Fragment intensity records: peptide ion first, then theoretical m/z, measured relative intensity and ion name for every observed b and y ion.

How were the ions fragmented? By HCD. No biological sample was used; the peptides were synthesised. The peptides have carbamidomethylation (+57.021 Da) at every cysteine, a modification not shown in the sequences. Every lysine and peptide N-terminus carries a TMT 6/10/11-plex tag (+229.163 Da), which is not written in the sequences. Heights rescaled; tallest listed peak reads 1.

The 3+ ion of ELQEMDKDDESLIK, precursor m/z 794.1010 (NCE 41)
1048.572 (I=0.080) = y7+
1011.545 (I=0.040) = y13++
975.465 (I=0.260) = b6+
946.472 (I=0.090) = b12++
933.545 (I=0.110) = y6+
889.930 (I=0.120) = b11++
860.439 (I=0.090) = b5+
846.414 (I=0.110) = b10++
818.518 (I=0.170) = y5+
781.892 (I=0.230) = b9++
729.398 (I=0.330) = b4+
724.379 (I=0.150) = b8++
703.419 (I=0.200) = y8++
689.476 (I=0.180) = y4+
602.444 (I=0.080) = y3+
600.355 (I=0.280) = b3+
489.360 (I=0.270) = y2+
472.297 (I=0.260) = b2+
376.276 (I=1.000) = y1+
359.213 (I=0.730) = b1+

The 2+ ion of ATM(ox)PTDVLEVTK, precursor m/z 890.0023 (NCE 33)
1478.797 (I=0.030) = y11+
1403.729 (I=0.030) = b11+
1377.750 (I=0.040) = y10+
1302.681 (I=0.070) = b10+
1230.714 (I=0.610) = y9+
1203.613 (I=0.100) = b9+
1133.661 (I=0.050) = y8+
1074.570 (I=0.080) = b8+
1032.614 (I=0.150) = y7+
961.486 (I=0.110) = b7+
917.587 (I=0.620) = y6+
862.418 (I=0.390) = b6+
818.518 (I=0.460) = y5+
747.391 (I=0.050) = b5+
705.434 (I=0.440) = y4+
689.378 (I=0.020) = y10++
615.861 (I=0.070) = y9++
576.392 (I=0.670) = y3+
549.290 (I=0.750) = b3+
477.323 (I=1.000) = y2+
402.255 (I=0.930) = b2+
376.276 (I=0.940) = y1+
301.207 (I=0.920) = b1+

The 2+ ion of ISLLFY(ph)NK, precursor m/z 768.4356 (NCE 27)
1193.617 (I=0.530) = y7+
1160.595 (I=0.080) = b7+
1106.585 (I=0.150) = y6+
1046.552 (I=0.070) = b6+
993.501 (I=0.510) = y5+
880.417 (I=0.600) = y4+
803.523 (I=0.250) = b5+
733.348 (I=0.320) = y3+
656.454 (I=0.600) = b4+
543.370 (I=0.760) = b3+
490.319 (I=0.180) = y2+
430.286 (I=0.420) = b2+
376.276 (I=0.280) = y1+
343.254 (I=1.000) = b1+

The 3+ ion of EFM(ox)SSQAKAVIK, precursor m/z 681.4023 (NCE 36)
1016.723 (I=0.143) = y5+
842.497 (I=0.143) = y11++
833.966 (I=0.143) = b11++
777.424 (I=0.286) = b10++
727.889 (I=0.286) = b9++
695.445 (I=0.571) = y9++
692.371 (I=0.286) = b8++
651.929 (I=0.571) = y8++
608.413 (I=0.286) = y7++
588.428 (I=0.428) = y3+
544.384 (I=0.286) = y6++
508.865 (I=0.286) = y5++
506.281 (I=0.428) = b2+
489.360 (I=0.714) = y2+
376.276 (I=1.000) = y1+
359.213 (I=0.857) = b1+

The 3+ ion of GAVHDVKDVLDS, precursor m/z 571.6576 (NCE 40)
1004.583 (I=0.015) = y7+
905.514 (I=0.030) = y6+
808.451 (I=0.015) = b6+
709.383 (I=0.091) = b5+
690.406 (I=0.030) = b9++
640.872 (I=0.227) = b8++
594.356 (I=0.045) = b4+
583.358 (I=0.030) = b7++
457.297 (I=1.000) = b3+
404.729 (I=0.076) = b6++
358.229 (I=0.333) = b2+
355.195 (I=0.970) = b5++
297.682 (I=0.424) = b4++
287.192 (I=0.030) = b1+
221.077 (I=0.045) = y2+
106.050 (I=0.030) = y1+

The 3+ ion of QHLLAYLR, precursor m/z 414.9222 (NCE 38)
748.472 (I=0.060) = y6+
635.388 (I=0.490) = y5+
608.372 (I=0.060) = b3+
522.303 (I=0.530) = y4+
495.288 (I=1.000) = b2+
451.266 (I=0.160) = y3+
396.750 (I=0.010) = b5++
361.232 (I=0.030) = b4++
358.229 (I=0.830) = b1+
304.690 (I=0.080) = b3++
288.203 (I=0.130) = y2+
248.147 (I=0.260) = b2++
226.137 (I=0.030) = y3++
175.119 (I=0.440) = y1+

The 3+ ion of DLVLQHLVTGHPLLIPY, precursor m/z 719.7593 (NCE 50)
1147.704 (I=0.020) = b8+
1048.635 (I=0.040) = b7+
935.551 (I=0.110) = b6+
798.492 (I=0.820) = b5+
670.434 (I=0.470) = b4+
653.390 (I=0.060) = b10++
624.879 (I=0.010) = b9++
574.355 (I=0.070) = b8++
557.350 (I=0.810) = b3+
524.821 (I=0.290) = b7++
468.279 (I=0.930) = b6++
458.281 (I=0.590) = b2+
345.197 (I=0.570) = b1+
279.134 (I=1.000) = y2+
182.081 (I=0.070) = y1+